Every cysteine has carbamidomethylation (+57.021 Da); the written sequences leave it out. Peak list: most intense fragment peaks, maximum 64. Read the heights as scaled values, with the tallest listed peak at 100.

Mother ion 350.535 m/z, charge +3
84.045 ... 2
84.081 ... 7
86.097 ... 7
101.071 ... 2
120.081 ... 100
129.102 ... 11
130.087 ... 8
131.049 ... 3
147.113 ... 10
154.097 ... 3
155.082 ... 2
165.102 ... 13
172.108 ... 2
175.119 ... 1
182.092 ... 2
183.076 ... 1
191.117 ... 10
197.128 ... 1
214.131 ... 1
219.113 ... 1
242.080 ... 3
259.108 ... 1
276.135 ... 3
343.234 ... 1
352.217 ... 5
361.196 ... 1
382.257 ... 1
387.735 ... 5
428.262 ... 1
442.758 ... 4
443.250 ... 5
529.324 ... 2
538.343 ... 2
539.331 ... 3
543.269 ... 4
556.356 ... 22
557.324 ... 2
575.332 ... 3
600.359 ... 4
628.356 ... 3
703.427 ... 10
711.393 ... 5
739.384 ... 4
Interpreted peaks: {"imm(Q-NH3)": 84.045, "imm(K-NH3)": 84.081, "imm(Q)": 101.071, "imm(F)": 120.081, "y1-H2O": 129.102, "y1-NH3": 130.087, "y1": 147.113, "internal-AF-CO": 191.117, "internal-PV": 197.128, "internal-GR": 214.131, "internal-AF": 219.113, "b2-NH3": 259.108, "b2": 276.135, "y3": 343.234, "y6 2+": 352.217, "internal-FGR": 361.196, "y7 2+": 387.735, "y8-NH3 2+": 443.250, "y5-NH3": 539.331, "y5": 556.356, "y6": 703.427}
Top hit: FQAFGRPVK (99%)
Modified residues: none | Chemical formula: C50H76N14O11 | Theoretical neutral mass: 1048.5818 Da | Explained intensity: 75% | Backbone bonds with an ion: 5 of 8 | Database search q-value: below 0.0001 | Order not shown by the fragments: F1-Q2, G5-R6, P7-V8

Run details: The sample material stems from Sordaria macrospora. Digestion enzyme: trypsin.